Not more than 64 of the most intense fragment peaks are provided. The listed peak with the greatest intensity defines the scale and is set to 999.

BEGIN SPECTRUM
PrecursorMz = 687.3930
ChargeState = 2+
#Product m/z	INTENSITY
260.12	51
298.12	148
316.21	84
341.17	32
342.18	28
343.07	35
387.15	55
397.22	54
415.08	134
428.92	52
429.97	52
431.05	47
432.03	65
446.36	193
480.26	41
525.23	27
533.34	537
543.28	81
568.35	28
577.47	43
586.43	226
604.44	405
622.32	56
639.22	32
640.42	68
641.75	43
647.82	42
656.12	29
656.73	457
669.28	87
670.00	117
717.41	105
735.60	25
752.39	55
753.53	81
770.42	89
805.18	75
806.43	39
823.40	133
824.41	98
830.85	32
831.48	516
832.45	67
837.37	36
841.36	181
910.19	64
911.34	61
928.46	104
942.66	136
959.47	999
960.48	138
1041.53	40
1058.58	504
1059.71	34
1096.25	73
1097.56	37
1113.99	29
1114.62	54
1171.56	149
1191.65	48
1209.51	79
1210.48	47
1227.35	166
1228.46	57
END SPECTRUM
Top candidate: TTLVQNLASWLK
How sure: confident, 99%
Monoisotopic mass: 1372.7715 Da
Precursor mass error: -0.0 ppm
Cleavages seen: 9 of 11
Protein match: Midasin (LOC_Os10g31864, Q109L5)
Location: 531-542
Species: Oryza sativa
Interpreted peaks: 260.12 is y2, 298.12 is b3-H2O, 316.21 is b3, 387.15 is a4, 397.22 is b4-H2O, 415.08 is b4, 446.36 is y3, 480.26 is y8++, 525.23 is b5-H2O, 533.34 is y4, 543.28 is b5, 586.43 is y10++ or y5-H2O, 604.44 is y5, 639.22 is b6-H2O, 640.42 is b6-NH3, 717.41 is y6, 752.39 is b7-H2O, 753.53 is b7-NH3, 770.42 is b7, 823.40 is b8-H2O, 831.48 is y7, 832.45 is y7 isotope, 841.36 is b8, 928.46 is b9, 959.47 is y8, 960.48 is y8 isotope, 1041.53 is y9-NH3, 1058.58 is y9, 1059.71 is y9 isotope, 1097.56 is b10-NH3, 1114.62 is b10, 1171.56 is y10, 1209.51 is b11-H2O

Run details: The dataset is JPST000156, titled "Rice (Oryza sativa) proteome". The sample under study is from Oryza sativa. Recorded for this sample: material: undifferentiated cultured cells; extract: tryptic digest. Protein cleavage by trypsin. For these measurements the instrument was LTQ Orbitrap. Fragment masses are of low resolution, good to about 0.5 m/z.